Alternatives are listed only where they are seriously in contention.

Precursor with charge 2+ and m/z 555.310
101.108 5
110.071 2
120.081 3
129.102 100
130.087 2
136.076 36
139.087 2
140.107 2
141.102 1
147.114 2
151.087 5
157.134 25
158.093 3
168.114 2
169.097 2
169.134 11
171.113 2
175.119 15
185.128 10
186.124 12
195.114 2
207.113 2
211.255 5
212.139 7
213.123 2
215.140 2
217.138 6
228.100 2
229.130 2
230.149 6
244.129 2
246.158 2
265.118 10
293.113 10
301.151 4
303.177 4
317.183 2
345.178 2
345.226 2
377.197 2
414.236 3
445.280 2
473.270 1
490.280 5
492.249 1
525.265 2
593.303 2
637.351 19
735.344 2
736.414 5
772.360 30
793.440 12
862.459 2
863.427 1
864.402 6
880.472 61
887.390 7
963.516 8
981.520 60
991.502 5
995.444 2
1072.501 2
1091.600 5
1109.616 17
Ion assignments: y1 +R 175.119; y2 +A 246.158; y3 +M 377.197; y4 +I 490.280; y5 +F 637.351; y6 +V 736.414; y7 +G 793.440; y8 +S 880.472; y9 +T 981.520; b2 +KT 230.149; b3 +S 317.183; b5 +GV 473.270; y1-NH3 158.093; y2-NH3 229.130; y8-H2O 862.459; y9-H2O 963.516; b2-H2O 212.139; b2-NH3 213.123; a1 101.108; a5 445.280; precursor 1109.616; int SGV 244.129; int TSGV 345.178; imm F 120.081
Peptide call: KTSGVFIMAR, almost certain, 99%
Mods: none; From protein: Phosphate acetyltransferase (pta, P39646); Location: 148-157; Observed mass: 1108.605 Da; Residues whose order the peaks leave open: none

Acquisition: The sample is from Bacillus subtilis subsp. subtilis str. 168. The sample: strain: 168. Digestion protease: trypsin. Measured on Q Exactive.